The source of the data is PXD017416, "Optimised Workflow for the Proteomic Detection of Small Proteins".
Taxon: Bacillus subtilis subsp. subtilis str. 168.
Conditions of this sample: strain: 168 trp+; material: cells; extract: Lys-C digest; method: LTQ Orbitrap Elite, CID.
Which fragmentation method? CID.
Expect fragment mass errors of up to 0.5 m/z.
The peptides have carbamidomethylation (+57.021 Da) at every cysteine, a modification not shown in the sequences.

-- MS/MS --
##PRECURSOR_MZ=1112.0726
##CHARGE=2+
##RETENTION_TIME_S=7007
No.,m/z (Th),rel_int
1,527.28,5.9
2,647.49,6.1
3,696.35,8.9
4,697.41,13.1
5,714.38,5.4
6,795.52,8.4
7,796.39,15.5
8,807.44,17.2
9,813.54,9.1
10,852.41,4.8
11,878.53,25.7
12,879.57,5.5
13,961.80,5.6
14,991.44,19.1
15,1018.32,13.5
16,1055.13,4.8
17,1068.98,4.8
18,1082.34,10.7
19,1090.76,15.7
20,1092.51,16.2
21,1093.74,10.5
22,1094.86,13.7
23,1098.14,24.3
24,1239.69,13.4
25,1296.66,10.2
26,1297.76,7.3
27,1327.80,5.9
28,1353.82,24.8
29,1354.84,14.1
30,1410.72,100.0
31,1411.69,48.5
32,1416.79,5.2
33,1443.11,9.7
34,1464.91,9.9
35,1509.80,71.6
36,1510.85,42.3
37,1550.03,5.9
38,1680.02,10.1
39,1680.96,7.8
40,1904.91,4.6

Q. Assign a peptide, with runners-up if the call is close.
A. GMLGANGIVGGGFTLACGSALTAK (0.90)

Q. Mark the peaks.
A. {"647.49": "y(7)", "807.44": "y(8)", "878.53": "y(9)", "991.44": "y(10)", "1092.51": "y(11)", "1239.69": "y(12)", "1296.66": "y(13)", "1353.82": "y(14)", "1410.72": "y(15)", "1509.80": "y(16)", "1680.02": "y(18)", "961.80": "y(21)++", "1018.32": "y(22)++", "714.38": "b(8)", "813.54": "b(9)", "1416.79": "b(16)", "527.28": "b(6)-NH3", "696.35": "b(8)-H2O", "697.41": "b(8)-NH3", "795.52": "b(9)-H2O", "796.39": "b(9)-NH3", "852.41": "b(10)-H2O", "1327.80": "b(15)-H2O", "879.57": "y(9) M+1", "1297.76": "y(13) M+1", "1354.84": "y(14) M+1", "1411.69": "y(15) M+1", "1510.85": "y(16) M+1", "1680.96": "y(18) M+1"}

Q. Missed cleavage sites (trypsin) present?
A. Missed cleavages: none.

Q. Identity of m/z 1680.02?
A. At m/z 1680.02 the ion is y(18), which denotes the last 18 residues (GIVGGGFTLACGSALTAK), charge 1+.